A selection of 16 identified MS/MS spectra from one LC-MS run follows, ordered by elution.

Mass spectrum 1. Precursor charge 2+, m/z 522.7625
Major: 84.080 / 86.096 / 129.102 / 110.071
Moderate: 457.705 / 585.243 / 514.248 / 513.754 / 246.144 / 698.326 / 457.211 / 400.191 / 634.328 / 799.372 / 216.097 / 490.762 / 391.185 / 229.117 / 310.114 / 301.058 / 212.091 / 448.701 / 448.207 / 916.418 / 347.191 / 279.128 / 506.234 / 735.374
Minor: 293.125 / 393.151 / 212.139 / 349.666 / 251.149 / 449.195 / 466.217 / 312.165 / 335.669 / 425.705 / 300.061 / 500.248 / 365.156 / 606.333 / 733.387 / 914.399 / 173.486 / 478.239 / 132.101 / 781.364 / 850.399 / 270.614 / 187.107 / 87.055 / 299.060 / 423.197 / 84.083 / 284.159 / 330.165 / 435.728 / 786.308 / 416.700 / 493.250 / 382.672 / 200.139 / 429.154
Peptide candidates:
1) KM[Oxidation]GDHLTNL: 99%
Molecular formula: C43H73N13O15S
Precursor error: +3.3 ppm
Measured neutral mass: 1043.510 Da
Residues the ladder does not order: M2-H5
Ion assignments:
mz,ion
132.101,y1
246.144,y2
347.191,y3
916.418,y8
585.243,b5
293.125,b5(2+)
698.326,b6
349.666,b6(2+)
799.372,b7
400.191,b7(2+)
457.211,b8(2+)
229.117,y2-NH3
330.165,y3-NH3
212.139,b2-CH4SO
634.328,b6-CH4SO
735.374,b7-CH4SO
781.364,b7-H2O
391.185,b7-H2O(2+)
448.207,b8-H2O(2+)
448.701,b8-NH3(2+)
490.762,p-CH4SO(2+)
513.754,p-H2O(2+)
514.248,p-NH3(2+)
216.097,internal-TN
251.149,internal-HL
310.114,internal-GDH
423.197,internal-GDHL
84.080,Imm-K-NH3
86.096,Imm-L/I
87.055,Imm-N
110.071,Imm-H

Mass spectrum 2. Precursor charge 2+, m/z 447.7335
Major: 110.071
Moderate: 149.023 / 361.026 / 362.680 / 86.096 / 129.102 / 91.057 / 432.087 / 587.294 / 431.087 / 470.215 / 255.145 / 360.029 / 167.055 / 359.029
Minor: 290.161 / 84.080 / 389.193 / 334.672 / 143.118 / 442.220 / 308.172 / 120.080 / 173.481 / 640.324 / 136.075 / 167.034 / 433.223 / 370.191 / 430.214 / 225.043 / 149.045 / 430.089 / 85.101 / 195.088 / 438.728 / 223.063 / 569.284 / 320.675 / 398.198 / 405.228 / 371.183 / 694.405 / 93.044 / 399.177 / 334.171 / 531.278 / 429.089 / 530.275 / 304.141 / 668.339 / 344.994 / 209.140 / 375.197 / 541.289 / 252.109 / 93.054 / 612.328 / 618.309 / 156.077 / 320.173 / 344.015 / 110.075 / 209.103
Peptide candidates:
1) GLHGGFAHV: 99%
Molecular formula: C41H59N13O10
Precursor error: +1.9 ppm
Measured neutral mass: 893.452 Da
Residues the ladder does not order: G1-L2, G5-F6
Ion assignments:
mz,ion
255.145,y2
530.275,y5
587.294,y6
362.680,y7(2+)
308.172,b3
569.284,b6
640.324,b7
389.193,b8(2+)
290.161,b3-H2O
143.118,a2
541.289,a6
612.328,a7
438.728,p-H2O(2+)
195.088,internal-HG
209.103,internal-AH
252.109,internal-HGG
399.177,internal-HGGF
86.096,Imm-L/I
110.071,Imm-H
120.080,Imm-F

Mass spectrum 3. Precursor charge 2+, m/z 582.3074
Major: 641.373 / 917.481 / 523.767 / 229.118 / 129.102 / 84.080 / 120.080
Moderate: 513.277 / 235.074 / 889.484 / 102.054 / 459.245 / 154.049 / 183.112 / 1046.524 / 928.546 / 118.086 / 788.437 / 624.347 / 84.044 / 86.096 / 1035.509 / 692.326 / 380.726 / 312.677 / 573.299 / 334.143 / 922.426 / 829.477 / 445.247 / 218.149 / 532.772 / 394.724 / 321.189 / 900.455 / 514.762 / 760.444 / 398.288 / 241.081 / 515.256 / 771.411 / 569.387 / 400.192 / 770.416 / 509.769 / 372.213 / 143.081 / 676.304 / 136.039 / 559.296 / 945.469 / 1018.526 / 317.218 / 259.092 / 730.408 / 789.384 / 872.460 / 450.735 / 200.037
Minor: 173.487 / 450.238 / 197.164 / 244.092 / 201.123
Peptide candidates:
1) KLRQDFEEV: 99%
Molecular formula: C51H82N14O17
Precursor error: +1.7 ppm
Measured neutral mass: 1162.600 Da
Residues the ladder does not order: Q4-D5
Ion assignments:
mz,ion
118.086,y1
922.426,y7
1035.509,y8
398.288,b3
641.373,b5
321.189,b5(2+)
788.437,b6
394.724,b6(2+)
917.481,b7
459.245,b7(2+)
1046.524,b8
523.767,b8(2+)
229.118,y2-H2O
624.347,b5-NH3
312.677,b5-NH3(2+)
771.411,b6-NH3
900.455,b7-NH3
450.238,b7-H2O(2+)
450.735,b7-NH3(2+)
514.762,b8-H2O(2+)
515.256,b8-NH3(2+)
760.444,a6
889.484,a7
1018.526,a8
573.299,p-H2O(2+)
241.081,internal-EE-H2O
244.092,internal-QD
259.092,internal-EE
400.192,internal-RQD
513.277,internal-LRQD
84.044,Imm-E-H2O
84.080,Imm-K-NH3
86.096,Imm-L/I
102.054,Imm-E
120.080,Imm-F
Looks chimeric with: SM[Oxidation]VVQDGIVKA/2 at m/z 581.81, with y2 218.149, b2 235.074, y3 317.218, b3 334.143, y7 730.408, y8 829.477, y9 928.546, b9 945.469

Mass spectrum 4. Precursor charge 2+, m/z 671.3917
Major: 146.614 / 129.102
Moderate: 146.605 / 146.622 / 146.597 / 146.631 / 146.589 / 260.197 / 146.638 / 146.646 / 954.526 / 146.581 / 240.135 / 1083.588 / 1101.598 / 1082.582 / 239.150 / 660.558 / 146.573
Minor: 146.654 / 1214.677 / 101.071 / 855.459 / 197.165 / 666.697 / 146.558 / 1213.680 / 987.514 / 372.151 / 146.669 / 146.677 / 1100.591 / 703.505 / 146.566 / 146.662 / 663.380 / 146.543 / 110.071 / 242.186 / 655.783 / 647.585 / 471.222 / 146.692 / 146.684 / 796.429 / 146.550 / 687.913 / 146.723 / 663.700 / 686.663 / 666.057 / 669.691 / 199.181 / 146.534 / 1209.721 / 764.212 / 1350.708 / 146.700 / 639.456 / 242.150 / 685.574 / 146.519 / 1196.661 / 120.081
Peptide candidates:
1) KLLENEQVQKL: 90%
Molecular formula: C59H104N16O19
Precursor error: +1.8 ppm
Measured neutral mass: 1340.769 Da
Residues the ladder does not order: E4-Q7, K10-L11
Ion assignments:
mz,ion
260.197,y2
987.514,y8
1100.591,y9
1213.680,y10
242.186,b2
855.459,b7
954.526,b8
1082.582,b9
1196.661,y10-NH3
101.071,Imm-Q
1083.588,b9 isotope
1214.677,y10 isotope

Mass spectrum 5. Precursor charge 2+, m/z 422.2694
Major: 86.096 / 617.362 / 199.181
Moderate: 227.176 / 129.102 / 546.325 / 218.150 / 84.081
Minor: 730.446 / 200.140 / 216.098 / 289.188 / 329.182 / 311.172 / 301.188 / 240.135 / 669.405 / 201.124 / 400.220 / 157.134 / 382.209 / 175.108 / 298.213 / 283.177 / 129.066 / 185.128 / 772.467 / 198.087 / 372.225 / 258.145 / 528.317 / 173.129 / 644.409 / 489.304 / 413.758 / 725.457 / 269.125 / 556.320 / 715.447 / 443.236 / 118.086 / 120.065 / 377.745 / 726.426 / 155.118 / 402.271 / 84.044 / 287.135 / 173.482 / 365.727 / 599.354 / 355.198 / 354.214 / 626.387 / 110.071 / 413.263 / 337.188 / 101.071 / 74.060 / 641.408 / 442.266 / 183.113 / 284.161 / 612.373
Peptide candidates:
1) LLAGSLAKA: 99%
Molecular formula: C38H70N10O11
Precursor error: +2.0 ppm
Measured neutral mass: 842.524 Da
Residues the ladder does not order: none
Ion assignments:
mz,ion
218.150,y2
289.188,y3
402.271,y4
489.304,y5
546.325,y6
617.362,y7
730.446,y8
365.727,y8(2+)
227.176,b2
298.213,b3
442.266,b5
626.387,b7
377.745,b8(2+)
200.140,y2-H2O
201.124,y2-NH3
528.317,y6-H2O
599.354,y7-H2O
199.181,a2
413.263,p-H2O(2+)
413.758,p-NH3(2+)
101.071,internal-AG-CO
129.066,internal-AG
157.134,internal-LA-CO
185.128,internal-LA
198.087,internal-AGS-H2O
216.098,internal-AGS
240.135,internal-GSL-H2O
258.145,internal-GSL
329.182,internal-LAGS
84.081,Imm-K-NH3
86.096,Imm-L/I

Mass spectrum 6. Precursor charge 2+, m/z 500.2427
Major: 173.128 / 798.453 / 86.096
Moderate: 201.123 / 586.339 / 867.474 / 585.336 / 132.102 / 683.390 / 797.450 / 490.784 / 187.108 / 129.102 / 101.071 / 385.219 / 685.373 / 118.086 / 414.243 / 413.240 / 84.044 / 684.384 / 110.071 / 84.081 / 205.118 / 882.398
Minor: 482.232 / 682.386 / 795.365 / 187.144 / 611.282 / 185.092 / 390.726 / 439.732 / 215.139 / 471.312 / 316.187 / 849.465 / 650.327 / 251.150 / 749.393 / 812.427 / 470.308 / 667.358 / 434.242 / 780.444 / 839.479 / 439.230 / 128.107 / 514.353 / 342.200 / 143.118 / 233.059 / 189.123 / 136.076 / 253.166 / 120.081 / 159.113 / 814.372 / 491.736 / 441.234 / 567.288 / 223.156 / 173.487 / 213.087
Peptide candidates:
1) KGFDYPSSV: 90%
Molecular formula: C46H66N10O15
Precursor error: -0.1 ppm
Measured neutral mass: 998.471 Da
Residues the ladder does not order: K1-Y5, P6-S7
Ion assignments:
mz,ion
118.086,y1
205.118,y2
611.282,b5
795.365,b7
882.398,b8
187.108,y2-H2O
84.081,Imm-K-NH3
120.081,Imm-F
136.076,Imm-Y
Looks chimeric with: TVIRDPPSI/2 at m/z 499.29, with y1 132.102, b2 201.123, y3 316.187, y4 413.240, b4 470.308, b5 585.336, b6 682.386, y7 797.450

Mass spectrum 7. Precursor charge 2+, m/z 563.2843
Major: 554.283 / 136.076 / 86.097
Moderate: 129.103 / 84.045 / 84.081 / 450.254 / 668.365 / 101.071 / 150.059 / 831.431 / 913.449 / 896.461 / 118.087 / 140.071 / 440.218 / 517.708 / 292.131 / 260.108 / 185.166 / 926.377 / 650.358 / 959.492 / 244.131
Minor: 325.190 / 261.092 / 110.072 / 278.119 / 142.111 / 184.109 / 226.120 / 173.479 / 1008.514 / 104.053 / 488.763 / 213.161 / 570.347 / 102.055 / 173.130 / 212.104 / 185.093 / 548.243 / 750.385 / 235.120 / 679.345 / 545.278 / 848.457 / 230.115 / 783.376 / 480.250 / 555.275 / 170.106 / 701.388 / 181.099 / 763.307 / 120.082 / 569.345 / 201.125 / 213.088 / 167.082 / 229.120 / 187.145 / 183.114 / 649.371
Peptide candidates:
1) QTLDKVYQM: 98%
Molecular formula: C49H80N12O16S
Precursor error: +0.4 ppm
Measured neutral mass: 1124.554 Da
Residues the ladder does not order: Q1-T2, D4-Y7
Ion assignments:
mz,ion
150.059,y1
278.119,y2
783.376,y6
896.461,y7
230.115,b2
848.457,b7
488.763,b8(2+)
260.108,y2-H2O
261.092,y2-NH3
212.104,b2-H2O
213.088,b2-NH3
325.190,b3-H2O
440.218,b4-H2O
668.365,b6-NH3
831.431,b7-NH3
959.492,b8-NH3
480.250,b8-NH3(2+)
101.071,a1
554.283,p-H2O(2+)
201.125,internal-LD-CO
229.120,internal-LD
244.131,internal-DK
292.131,internal-YQ
84.045,Imm-Q-NH3
84.081,Imm-K-NH3
86.097,Imm-L/I
104.053,Imm-M
136.076,Imm-Y

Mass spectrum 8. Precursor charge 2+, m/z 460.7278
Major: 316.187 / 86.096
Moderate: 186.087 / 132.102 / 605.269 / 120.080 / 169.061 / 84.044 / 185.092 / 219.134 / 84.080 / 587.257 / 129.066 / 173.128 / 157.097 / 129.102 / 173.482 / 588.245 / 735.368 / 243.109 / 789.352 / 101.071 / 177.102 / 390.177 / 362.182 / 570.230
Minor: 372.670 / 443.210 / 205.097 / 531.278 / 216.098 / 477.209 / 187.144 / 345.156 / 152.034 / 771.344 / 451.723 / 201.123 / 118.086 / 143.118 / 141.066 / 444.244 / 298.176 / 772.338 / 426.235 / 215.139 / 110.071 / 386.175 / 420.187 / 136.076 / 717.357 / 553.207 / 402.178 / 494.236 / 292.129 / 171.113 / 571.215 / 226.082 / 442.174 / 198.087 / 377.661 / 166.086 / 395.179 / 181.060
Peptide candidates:
1) GQGFSQPSL: 99%
Molecular formula: C40H61N11O14
Precursor error: +1.2 ppm
Measured neutral mass: 919.441 Da
Residues the ladder does not order: G1-Q2
Ion assignments:
mz,ion
132.102,y1
219.134,y2
316.187,y3
444.244,y4
531.278,y5
735.368,y7
186.087,b2
243.109,b3
390.177,b4
477.209,b5
605.269,b6
789.352,b8
201.123,y2-H2O
298.176,y3-H2O
426.235,y4-H2O
717.357,y7-H2O
169.061,b2-NH3
226.082,b3-NH3
587.257,b6-H2O
588.245,b6-NH3
771.344,b8-H2O
362.182,a4
451.723,p-H2O(2+)
157.097,internal-PS-CO
177.102,internal-GF-CO
185.092,internal-PS
198.087,internal-SQ-H2O
205.097,internal-GF
216.098,internal-SQ
292.129,internal-GFS
420.187,internal-QGFS
84.044,Imm-Q-NH3
86.096,Imm-L/I
101.071,Imm-Q
120.080,Imm-F

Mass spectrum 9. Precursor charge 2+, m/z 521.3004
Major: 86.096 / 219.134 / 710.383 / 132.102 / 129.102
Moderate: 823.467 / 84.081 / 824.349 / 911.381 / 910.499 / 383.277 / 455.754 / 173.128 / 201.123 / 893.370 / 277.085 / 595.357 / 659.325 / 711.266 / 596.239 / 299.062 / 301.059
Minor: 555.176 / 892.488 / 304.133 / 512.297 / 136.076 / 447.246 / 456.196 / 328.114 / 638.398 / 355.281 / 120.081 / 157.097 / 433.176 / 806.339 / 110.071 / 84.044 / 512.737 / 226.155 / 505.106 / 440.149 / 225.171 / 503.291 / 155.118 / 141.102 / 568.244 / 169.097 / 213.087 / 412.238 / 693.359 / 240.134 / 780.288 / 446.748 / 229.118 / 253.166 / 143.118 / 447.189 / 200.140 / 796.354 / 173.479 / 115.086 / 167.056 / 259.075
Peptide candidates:
1) RLIPDDLSL: 99%
Molecular formula: C46H80N12O15
Precursor error: -0.3 ppm
Measured neutral mass: 1040.586 Da
Residues the ladder does not order: R1-I3, P4-D5
Ion assignments:
mz,ion
132.102,y1
219.134,y2
447.246,y4
659.325,y6
383.277,b3
595.357,b5
710.383,b6
823.467,b7
412.238,b7(2+)
910.499,b8
455.754,b8(2+)
201.123,y2-H2O
253.166,b2-NH3
693.359,b6-NH3
892.488,b8-H2O
446.748,b8-H2O(2+)
355.281,a3
512.297,p-H2O(2+)
213.087,internal-PD
229.118,internal-DL
328.114,internal-PDD
86.096,Imm-L/I

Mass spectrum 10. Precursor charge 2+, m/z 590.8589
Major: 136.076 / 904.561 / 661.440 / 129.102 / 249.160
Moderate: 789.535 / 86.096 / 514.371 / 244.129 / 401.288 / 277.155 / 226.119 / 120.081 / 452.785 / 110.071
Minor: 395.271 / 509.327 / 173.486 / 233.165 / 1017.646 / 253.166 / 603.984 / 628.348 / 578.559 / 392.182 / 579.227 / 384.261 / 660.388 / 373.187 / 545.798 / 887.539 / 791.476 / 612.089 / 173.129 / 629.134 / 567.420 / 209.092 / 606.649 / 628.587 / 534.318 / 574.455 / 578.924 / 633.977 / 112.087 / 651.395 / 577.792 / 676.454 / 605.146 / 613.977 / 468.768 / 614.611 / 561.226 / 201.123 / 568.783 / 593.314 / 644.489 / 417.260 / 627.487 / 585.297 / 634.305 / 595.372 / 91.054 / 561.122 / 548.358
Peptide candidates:
1) YLDKFIRLL: 99%
Molecular formula: C58H93N13O13
Precursor error: +1.4 ppm
Measured neutral mass: 1179.703 Da
Residues the ladder does not order: none
Ion assignments:
mz,ion
401.288,y3
514.371,y4
661.440,y5
789.535,y6
395.271,y6(2+)
904.561,y7
452.785,y7(2+)
1017.646,y8
509.327,y8(2+)
277.155,b2
392.182,b3
468.768,b7(2+)
384.261,y3-NH3
887.539,y7-NH3
249.160,a2
244.129,internal-DK
417.260,internal-FIR
86.096,Imm-L/I
112.087,Imm-R-NH3
120.081,Imm-F
136.076,Imm-Y

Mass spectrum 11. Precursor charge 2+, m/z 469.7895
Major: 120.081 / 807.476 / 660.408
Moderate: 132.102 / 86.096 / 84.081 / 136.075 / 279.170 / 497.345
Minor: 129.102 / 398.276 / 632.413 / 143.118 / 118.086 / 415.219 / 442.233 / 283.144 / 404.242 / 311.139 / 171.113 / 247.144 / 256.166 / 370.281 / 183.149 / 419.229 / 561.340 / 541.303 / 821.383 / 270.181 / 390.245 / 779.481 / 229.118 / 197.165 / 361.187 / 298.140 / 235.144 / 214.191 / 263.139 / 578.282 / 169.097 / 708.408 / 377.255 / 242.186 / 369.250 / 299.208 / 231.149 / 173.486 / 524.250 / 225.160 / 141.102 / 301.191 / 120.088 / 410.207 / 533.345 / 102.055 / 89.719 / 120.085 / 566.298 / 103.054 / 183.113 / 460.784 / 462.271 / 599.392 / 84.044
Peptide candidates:
1) KLGVVYFL: 99%
Molecular formula: C48H75N9O10
Precursor error: +0.8 ppm
Measured neutral mass: 937.564 Da
Residues the ladder does not order: K1-L2
Ion assignments:
mz,ion
132.102,y1
279.170,y2
442.233,y3
541.303,y4
242.186,b2
299.208,b3
398.276,b4
497.345,b5
660.408,b6
807.476,b7
404.242,b7(2+)
225.160,b2-NH3
214.191,a2
370.281,a4
632.413,a6
779.481,a7
460.784,p-H2O(2+)
143.118,internal-LG-CO
171.113,internal-LG
235.144,internal-VY-CO
256.166,internal-GVV
263.139,internal-VY
270.181,internal-LGV
283.144,internal-YF-CO
311.139,internal-YF
369.250,internal-LGVV
410.207,internal-VYF
419.229,internal-GVVY
84.081,Imm-K-NH3
86.096,Imm-L/I
120.081,Imm-F
136.075,Imm-Y

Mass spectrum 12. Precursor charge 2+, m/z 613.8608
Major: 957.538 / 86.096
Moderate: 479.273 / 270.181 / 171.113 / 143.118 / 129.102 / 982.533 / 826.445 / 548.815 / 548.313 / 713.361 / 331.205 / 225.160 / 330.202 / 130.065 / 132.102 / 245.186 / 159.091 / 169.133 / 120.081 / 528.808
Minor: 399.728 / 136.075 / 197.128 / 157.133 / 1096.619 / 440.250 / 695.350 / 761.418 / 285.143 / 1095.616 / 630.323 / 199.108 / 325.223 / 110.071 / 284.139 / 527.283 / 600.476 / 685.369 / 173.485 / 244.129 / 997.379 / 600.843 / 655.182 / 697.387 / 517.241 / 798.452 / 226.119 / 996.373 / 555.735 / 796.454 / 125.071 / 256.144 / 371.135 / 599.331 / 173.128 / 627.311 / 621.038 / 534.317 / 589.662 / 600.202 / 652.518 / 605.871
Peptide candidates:
1) GLVPVKDSWLL: 98%
Molecular formula: C59H95N13O15
Precursor error: -0.0 ppm
Measured neutral mass: 1225.707 Da
Residues the ladder does not order: G1-L2, P4-V5, K6-S8
Ion assignments:
mz,ion
132.102,y1
245.186,y2
761.418,y6
957.538,y8
479.273,y8(2+)
528.808,y9(2+)
171.113,b2
270.181,b3
796.454,b8
982.533,b9
1095.616,b10
548.313,b10(2+)
143.118,a2
169.133,internal-VP-CO
197.128,internal-VP
244.129,internal-KD
325.223,internal-PVK
440.250,internal-PVKD
517.241,internal-KDSW
527.283,internal-PVKDS
713.361,internal-PVKDSW
86.096,Imm-L/I
159.091,Imm-W
548.815,b10(2+) isotope
1096.619,b10 isotope

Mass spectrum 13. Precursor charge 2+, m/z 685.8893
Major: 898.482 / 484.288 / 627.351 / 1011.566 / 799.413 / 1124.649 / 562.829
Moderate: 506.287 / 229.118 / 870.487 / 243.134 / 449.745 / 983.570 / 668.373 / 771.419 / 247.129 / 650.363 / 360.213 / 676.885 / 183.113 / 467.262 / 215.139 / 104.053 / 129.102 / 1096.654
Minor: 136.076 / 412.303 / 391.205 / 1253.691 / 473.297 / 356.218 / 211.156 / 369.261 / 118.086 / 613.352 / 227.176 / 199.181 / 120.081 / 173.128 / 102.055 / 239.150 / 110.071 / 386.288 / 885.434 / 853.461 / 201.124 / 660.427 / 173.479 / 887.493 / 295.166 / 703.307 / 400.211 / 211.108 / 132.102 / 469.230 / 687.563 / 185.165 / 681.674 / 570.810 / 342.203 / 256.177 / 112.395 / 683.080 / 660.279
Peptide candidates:
1) RVLDPSMVILEV: 99%
Molecular formula: C61H107N15O18S
Precursor error: +0.1 ppm
Measured neutral mass: 1369.764 Da
Residues the ladder does not order: R1-V2, P5-S6
Ion assignments:
mz,ion
118.086,y1
247.129,y2
360.213,y3
473.297,y4
887.493,y8
256.177,b2
369.261,b3
484.288,b4
668.373,b6
799.413,b7
400.211,b7(2+)
898.482,b8
449.745,b8(2+)
1011.566,b9
506.287,b9(2+)
1124.649,b10
562.829,b10(2+)
1253.691,b11
627.351,b11(2+)
229.118,y2-H2O
342.203,y3-H2O
239.150,b2-NH3
467.262,b4-NH3
650.363,b6-H2O
391.205,b7-H2O(2+)
771.419,a7
870.487,a8
983.570,a9
1096.654,a10
676.885,p-H2O(2+)
199.181,internal-IL-CO
215.139,internal-LE-CO
227.176,internal-IL
243.134,internal-LE
356.218,internal-ILE
102.055,Imm-E
104.053,Imm-M

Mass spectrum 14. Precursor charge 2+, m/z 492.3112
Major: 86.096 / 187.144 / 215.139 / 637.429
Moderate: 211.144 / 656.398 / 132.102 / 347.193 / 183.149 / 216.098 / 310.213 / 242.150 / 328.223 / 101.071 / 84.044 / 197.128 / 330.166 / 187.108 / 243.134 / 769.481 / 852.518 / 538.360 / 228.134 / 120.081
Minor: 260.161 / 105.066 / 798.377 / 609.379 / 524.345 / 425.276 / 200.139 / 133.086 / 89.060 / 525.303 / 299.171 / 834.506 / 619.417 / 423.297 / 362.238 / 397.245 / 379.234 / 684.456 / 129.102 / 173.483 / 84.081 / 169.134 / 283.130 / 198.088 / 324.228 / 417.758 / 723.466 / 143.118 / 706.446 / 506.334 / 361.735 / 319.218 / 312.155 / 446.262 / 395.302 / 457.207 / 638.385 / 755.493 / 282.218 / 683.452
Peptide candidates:
1) TLLPLVSQI: 99%
Molecular formula: C46H82N10O13
Precursor error: +1.6 ppm
Measured neutral mass: 982.608 Da
Residues the ladder does not order: T1-L2
Ion assignments:
mz,ion
132.102,y1
260.161,y2
347.193,y3
446.262,y4
656.398,y6
769.481,y7
215.139,b2
328.223,b3
425.276,b4
538.360,b5
637.429,b6
852.518,b8
242.150,y2-H2O
243.134,y2-NH3
330.166,y3-NH3
638.385,y6-H2O
197.128,b2-H2O
310.213,b3-H2O
619.417,b6-H2O
706.446,b7-H2O
834.506,b8-H2O
187.144,a2
183.149,internal-LP-CO
187.108,internal-VS
198.088,internal-SQ-H2O
211.144,internal-LP
216.098,internal-SQ
324.228,internal-LLP
397.245,internal-PLVS
423.297,internal-LPLV
525.303,internal-PLVSQ
84.044,Imm-Q-NH3
86.096,Imm-L/I
101.071,Imm-Q

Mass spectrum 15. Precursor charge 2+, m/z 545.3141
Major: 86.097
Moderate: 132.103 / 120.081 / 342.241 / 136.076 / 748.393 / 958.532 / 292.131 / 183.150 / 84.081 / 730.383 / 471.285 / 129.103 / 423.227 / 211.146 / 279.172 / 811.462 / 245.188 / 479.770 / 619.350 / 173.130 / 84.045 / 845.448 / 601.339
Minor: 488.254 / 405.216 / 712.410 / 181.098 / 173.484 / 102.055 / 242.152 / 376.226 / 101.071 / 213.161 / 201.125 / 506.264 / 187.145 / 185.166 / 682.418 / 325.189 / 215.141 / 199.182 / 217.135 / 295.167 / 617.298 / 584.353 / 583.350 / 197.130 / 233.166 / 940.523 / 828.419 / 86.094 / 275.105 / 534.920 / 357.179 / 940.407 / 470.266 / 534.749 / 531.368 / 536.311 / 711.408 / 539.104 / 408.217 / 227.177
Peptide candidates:
1) YQLTIEPLL: 99%
Molecular formula: C52H84N10O15
Precursor error: +1.7 ppm
Measured neutral mass: 1088.614 Da
Residues the ladder does not order: Y1-Q2
Ion assignments:
mz,ion
132.103,y1
245.188,y2
342.241,y3
471.285,y4
292.131,b2
405.216,b3
506.264,b4
619.350,b5
748.393,b6
845.448,b7
958.532,b8
275.105,b2-NH3
488.254,b4-H2O
601.339,b5-H2O
730.383,b6-H2O
828.419,b7-NH3
940.523,b8-H2O
536.311,p-H2O(2+)
183.150,internal-PL-CO
187.145,internal-LT-CO
197.130,internal-LT-H2O
211.146,internal-PL
215.141,internal-LT
242.152,internal-QL
84.045,Imm-E-H2O
86.097,Imm-L/I
101.071,Imm-Q
102.055,Imm-E
136.076,Imm-Y
Looks chimeric with: ILQDLQPFL/2 at m/z 543.81, with b2 227.177, y2 279.172, y3 376.226, b4 470.266, b5 583.350, b6 711.408

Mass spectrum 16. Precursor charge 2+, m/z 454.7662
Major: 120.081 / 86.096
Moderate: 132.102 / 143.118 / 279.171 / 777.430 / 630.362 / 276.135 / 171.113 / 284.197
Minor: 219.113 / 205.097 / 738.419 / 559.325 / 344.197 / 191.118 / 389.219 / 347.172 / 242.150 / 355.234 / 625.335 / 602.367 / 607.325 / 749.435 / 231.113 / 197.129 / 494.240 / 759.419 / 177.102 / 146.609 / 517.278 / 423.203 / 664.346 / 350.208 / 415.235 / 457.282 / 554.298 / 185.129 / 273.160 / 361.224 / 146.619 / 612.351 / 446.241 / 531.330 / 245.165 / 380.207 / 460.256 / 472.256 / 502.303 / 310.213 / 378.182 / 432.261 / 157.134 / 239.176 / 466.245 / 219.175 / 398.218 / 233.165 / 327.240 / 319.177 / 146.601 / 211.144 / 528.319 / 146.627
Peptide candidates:
1) GLLAGFAFL: 99%
Molecular formula: C46H69N9O10
Precursor error: +1.2 ppm
Measured neutral mass: 907.518 Da
Residues the ladder does not order: G1-L2, G5-F6
Ion assignments:
mz,ion
132.102,y1
279.171,y2
350.208,y3
554.298,y5
625.335,y6
738.419,y7
171.113,b2
284.197,b3
355.234,b4
559.325,b6
630.362,b7
777.430,b8
612.351,b7-H2O
759.419,b8-H2O
143.118,a2
327.240,a4
531.330,a6
602.367,a7
749.435,a8
157.134,internal-LA-CO
177.102,internal-GF-CO
185.129,internal-LA
191.118,internal-FA-CO
205.097,internal-GF
219.113,internal-FA
242.150,internal-LAG
276.135,internal-AGF
347.172,internal-AGFA
389.219,internal-LAGF
423.203,internal-GFAF
86.096,Imm-L/I
120.081,Imm-F

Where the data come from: The sample was sourced from Homo sapiens. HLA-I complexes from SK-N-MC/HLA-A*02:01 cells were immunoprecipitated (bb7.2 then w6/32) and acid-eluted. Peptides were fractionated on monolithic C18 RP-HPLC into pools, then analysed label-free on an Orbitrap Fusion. The sample: run type: fraction series; strain: SK-N-MC expressing HLA-A*02:01; material: cells; health: Ewing sarcoma; treatment: interferon gamma; dose: 100 IU/mL; time: 24 h; extract: HLA class I peptides (bb7.2 immunoprecipitation); fraction: 6. The peptides were measured without protease digestion. These are HCD spectra acquired on Orbitrap Fusion.